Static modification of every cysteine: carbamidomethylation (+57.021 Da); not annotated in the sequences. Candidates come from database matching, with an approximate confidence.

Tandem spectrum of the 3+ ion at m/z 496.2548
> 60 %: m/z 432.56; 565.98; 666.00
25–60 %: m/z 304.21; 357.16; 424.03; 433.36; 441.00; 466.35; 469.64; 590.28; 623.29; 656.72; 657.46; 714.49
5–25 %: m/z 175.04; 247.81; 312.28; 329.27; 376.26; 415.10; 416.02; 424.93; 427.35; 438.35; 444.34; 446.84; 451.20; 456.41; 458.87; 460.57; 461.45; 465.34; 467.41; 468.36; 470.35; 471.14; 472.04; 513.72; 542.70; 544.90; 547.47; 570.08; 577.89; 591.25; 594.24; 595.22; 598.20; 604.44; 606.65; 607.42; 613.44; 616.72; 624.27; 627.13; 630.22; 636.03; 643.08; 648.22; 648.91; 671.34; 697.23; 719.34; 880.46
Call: RAEHEQEYIRR
How sure: 99%
Runners-up: none found
Calculated mass: 1485.7437 Da
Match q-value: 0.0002
Neutral mass: 1485.743 Da
What each peak is: 175.04 = y1+, 247.81 = b4++, 304.21 = y4++, 312.28 = b5++, 329.27 = a3+, 357.16 = b3+, 376.26 = b6++, 441.00 = b7++, 444.34 = y3+, 565.98 = y8++, 607.42 = y4+, 623.29 = b5+, 624.27 = b5+ 13C, 630.22 = y9++, 656.72 = b10++, 666.00 = y10++, 880.46 = b7+

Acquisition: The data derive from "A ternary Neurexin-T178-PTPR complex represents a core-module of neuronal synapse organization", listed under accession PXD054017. The study covers Mus musculus and Rattus norvegicus. Conditions of this sample: material: brain membrane fraction; treatment: affinity purification with anti-RTN4R; method: Orbitrap Elite, CID top10. Cleavage enzyme: trypsin. Fragment tolerance: 0.5 m/z.